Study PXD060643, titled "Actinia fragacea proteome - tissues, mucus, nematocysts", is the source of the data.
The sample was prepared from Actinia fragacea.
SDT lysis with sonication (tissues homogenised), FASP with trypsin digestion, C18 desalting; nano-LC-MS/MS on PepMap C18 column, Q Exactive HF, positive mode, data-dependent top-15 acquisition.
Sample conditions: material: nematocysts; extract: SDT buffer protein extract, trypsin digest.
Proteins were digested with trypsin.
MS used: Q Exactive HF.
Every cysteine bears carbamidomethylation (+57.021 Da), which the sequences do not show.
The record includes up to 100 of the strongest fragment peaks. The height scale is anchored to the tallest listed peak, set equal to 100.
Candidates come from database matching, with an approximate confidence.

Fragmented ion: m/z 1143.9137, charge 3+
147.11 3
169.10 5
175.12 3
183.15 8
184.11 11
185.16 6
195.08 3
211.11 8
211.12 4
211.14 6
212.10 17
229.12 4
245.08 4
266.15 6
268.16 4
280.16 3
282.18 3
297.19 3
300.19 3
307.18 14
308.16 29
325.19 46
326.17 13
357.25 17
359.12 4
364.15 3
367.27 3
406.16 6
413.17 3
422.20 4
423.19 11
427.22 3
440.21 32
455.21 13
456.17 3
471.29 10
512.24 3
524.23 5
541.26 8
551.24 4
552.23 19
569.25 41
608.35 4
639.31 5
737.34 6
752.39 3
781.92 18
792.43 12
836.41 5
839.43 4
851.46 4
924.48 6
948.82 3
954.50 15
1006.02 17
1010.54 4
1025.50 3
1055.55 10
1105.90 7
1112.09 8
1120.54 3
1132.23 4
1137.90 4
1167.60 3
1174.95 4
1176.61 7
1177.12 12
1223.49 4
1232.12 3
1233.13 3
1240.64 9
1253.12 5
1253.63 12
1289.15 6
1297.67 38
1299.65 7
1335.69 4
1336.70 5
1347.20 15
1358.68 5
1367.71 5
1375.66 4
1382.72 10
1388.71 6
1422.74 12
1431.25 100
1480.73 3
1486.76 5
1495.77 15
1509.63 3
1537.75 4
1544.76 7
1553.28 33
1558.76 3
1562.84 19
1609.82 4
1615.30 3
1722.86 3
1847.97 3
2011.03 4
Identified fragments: y1 (147.11), internal-PA (169.10), internal-PI-CO (183.15), a2 (184.11), b2-NH3 (195.08), internal-PI (211.14), b2 (212.10), internal-ID (229.12), internal-DE (245.08), internal-PAV (268.16), a3 (297.19), b3-H2O (307.18), b3-NH3 (308.16), b3 (325.19), internal-PID (326.17), y3 (357.25), internal-DEPA (413.17), b4-H2O (422.20), b4-NH3 (423.19), b4 (440.21), internal-PIDE (455.21), y4 (471.29), a5 (541.26), b5-H2O (551.24), b5-NH3 (552.23), b5 (569.25), y5 (608.35), internal-PAVNQE (639.31), b7 (737.34), y14^2+ (781.92), y7 (792.43), b8 (836.41), y15^2+ (839.43), y17^2+ (924.48), y18^2+ (1006.02), y9 (1010.54), y19^2+ (1055.55), y30^3+ (1105.90), y20^2+ (1112.09), prec-H2O^3+ (1137.90), y21^2+ (1176.61), y21^2+ 13C (1177.12), y22-NH3^2+ (1232.12), y22^2+ (1240.64), y23-NH3^2+ (1289.15), y23^2+ (1297.67), y12 (1335.69), y12 13C (1336.70), y24^2+ (1347.20), y25^2+ (1382.72), y26-NH3^2+ (1422.74), y26^2+ (1431.25), y27-H2O^2+ (1486.76), y27^2+ (1495.77), y28-NH3^2+ (1544.76), y28^2+ (1553.28), y14 (1562.84), y29^2+ (1609.82), y17 (1847.97), y18 (2011.03)
Candidate peptides:
1. NPIDEPAVNQELVYAVDARPVEAFPSHNPIK (prob. 90%)
Calculated monoisotopic mass: 3428.7365 Da
Mass error: -5.0 ppm
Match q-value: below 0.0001
Source protein: Filamin-A-like (LOC116305872, A0A6P8IWE9)
Position in protein: 1526-1556
Measured neutral mass: 3428.719 Da